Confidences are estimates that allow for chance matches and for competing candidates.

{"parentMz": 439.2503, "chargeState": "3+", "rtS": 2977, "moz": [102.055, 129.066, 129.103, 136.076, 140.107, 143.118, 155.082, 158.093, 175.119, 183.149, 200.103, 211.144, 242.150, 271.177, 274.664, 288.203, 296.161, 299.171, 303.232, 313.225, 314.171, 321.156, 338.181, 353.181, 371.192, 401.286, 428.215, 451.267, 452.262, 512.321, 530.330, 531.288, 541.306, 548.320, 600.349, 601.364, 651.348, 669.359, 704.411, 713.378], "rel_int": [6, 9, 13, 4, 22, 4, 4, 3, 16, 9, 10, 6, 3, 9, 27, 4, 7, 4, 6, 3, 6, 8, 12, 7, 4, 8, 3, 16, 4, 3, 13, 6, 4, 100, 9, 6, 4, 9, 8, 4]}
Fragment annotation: {"102.055": "Imm-E", "129.066": "b2", "136.076": "Imm-Y", "158.093": "y1-NH3", "175.119": "y1", "183.149": "PL-CO internal", "200.103": "b3", "211.144": "PL internal", "242.150": "K[Propionyl]G internal", "271.177": "a4", "274.664": "y4++", "296.161": "EK[Propionyl]-H2O internal", "299.171": "b4", "314.171": "EK[Propionyl] internal", "321.156": "y2-NH3", "338.181": "y2", "353.181": "EK[Propionyl]G-H2O internal", "371.192": "EK[Propionyl]G internal", "428.215": "b5", "451.267": "y3", "531.288": "y4-NH3", "548.320": "y4", "651.348": "b7-H2O", "669.359": "b7", "704.411": "y6"}
Top hit: AGAVEK[Propionyl]GVPLYR (90%)
Modifications: propionylation on K6
Molecular formula: C60H98N16O17
Calculated mass: 1314.7296 Da
Error: -0.4 ppm
Backbone bonds with an ion: 10 of 11
From protein: Alpha-enolase (ENO1, P06733)
Taxon: Homo sapiens
Neutral mass: 1314.729 Da
Residues the ladder does not order: A1-G2

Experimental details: The specimen is from Homo sapiens. The study asks how pediatric glioma histone H3.3 mutations (K27M, G34R, G34V) affect histone modifications alongside aberrant DNA repair. U2OS cells expressing SNAP-tagged wild-type or mutant H3.3 were extracted, and histone bands were profiled for post-translational modifications by label-free LC-MS/MS, with solvent blanks included. Recorded for this sample: strain: U2OS; material: cells (histone gel bands from total extract). Protein digestion was performed with trypsin. Note that the data were acquired on Q Exactive HF with HCD fragmentation.